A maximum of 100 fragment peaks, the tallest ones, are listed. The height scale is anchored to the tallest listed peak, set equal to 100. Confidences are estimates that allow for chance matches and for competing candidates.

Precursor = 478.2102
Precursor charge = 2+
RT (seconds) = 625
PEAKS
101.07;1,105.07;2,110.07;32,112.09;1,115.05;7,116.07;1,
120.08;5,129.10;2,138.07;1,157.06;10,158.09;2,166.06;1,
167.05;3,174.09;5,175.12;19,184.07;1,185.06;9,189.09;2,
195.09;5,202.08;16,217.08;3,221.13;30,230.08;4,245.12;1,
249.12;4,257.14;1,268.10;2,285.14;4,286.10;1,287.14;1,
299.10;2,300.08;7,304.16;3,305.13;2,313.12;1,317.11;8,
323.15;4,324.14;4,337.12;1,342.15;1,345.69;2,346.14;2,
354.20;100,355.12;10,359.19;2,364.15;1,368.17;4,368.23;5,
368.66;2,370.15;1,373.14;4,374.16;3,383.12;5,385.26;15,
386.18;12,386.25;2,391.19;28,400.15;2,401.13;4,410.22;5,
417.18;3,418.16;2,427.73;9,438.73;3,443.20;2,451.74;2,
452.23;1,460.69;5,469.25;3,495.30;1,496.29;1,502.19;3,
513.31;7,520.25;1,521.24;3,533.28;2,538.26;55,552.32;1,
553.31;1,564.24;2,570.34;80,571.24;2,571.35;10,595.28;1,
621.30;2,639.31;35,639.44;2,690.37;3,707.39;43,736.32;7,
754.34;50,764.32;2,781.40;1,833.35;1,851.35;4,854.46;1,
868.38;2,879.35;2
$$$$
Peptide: SNDTFSER - 99%
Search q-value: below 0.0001 | Protein: Citrate synthase (Amuc_1572, B2ULK6) | Residues: 2-9 | Neutral mass: 954.406 Da
Peaks accounted for:
  175.12 y1
  304.16 y2
  391.19 y3
  538.26 y4
  639.31 y5
  754.34 y6
  868.38 y7
  202.08 b2
  317.11 b3
  418.16 b4
  158.09 y1-NH3
  287.14 y2-NH3
  374.16 y3-NH3
  520.25 y4-H2O
  521.24 y4-NH3
  621.30 y5-H2O
  736.32 y6-H2O
  368.66 y6-H2O 2+
  851.35 y7-NH3
  184.07 b2-H2O
  185.06 b2-NH3
  299.10 b3-H2O
  300.08 b3-NH3
  400.15 b4-H2O
  401.13 b4-NH3
  174.09 a2
  346.14 int(DTF-H2O)
  364.15 int(DTF)
  112.09 R-NH3 immonium
  120.08 F immonium
Probably mixed in: TFHGQPLR [z=2] - b2 249.12, y3 385.26, b3 386.18, b4 443.20, y4 513.31, y5 570.34, y6 707.39, b7 781.40, y7 854.46

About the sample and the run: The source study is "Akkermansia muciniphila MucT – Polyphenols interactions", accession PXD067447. Source organism: Akkermansia muciniphila ATCC BAA-835. The sample: strain: MucT (ATCC BAA-835); material: cells; medium: basal medium; treatment: vehicle control; time: 21 h. The protein sample was treated with trypsin for digestion. These are HCD spectra acquired on Orbitrap Exploris 480.